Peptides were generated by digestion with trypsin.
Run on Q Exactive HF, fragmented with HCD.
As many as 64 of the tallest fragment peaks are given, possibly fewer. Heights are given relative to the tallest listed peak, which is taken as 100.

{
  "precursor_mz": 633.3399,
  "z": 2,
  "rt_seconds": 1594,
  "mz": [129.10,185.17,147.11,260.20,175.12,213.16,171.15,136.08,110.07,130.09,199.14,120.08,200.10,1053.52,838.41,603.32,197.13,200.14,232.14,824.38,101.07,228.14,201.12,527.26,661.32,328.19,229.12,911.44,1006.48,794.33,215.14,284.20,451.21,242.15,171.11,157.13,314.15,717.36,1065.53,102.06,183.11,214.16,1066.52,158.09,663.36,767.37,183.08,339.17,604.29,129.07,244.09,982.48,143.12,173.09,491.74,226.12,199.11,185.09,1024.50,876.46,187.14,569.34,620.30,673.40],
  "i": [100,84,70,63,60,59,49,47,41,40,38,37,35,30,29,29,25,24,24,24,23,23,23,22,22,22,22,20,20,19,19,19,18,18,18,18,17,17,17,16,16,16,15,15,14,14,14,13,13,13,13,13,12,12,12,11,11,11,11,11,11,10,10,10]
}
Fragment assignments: {"147.11": "y1", "260.20": "y2", "603.32": "y5", "717.36": "y6", "911.44": "y8", "982.48": "y9", "491.74": "y9(2+)", "1053.52": "y10", "527.26": "y10(2+)", "213.16": "b2", "284.20": "b3", "663.36": "b7", "1006.48": "b10", "129.10": "y1-18", "130.09": "y1-17", "185.17": "a2", "200.10": "internal AAG", "242.15": "internal VAA", "110.07": "immonium H"}
Putative peptide: LVAAGHNPMDIK
Estimated probability: 0.70
Not ruled out: LVAAGHNPMDLK (prob. 0.25)
I/L variants: identical fragment masses.
Measured neutral mass: 1264.665 Da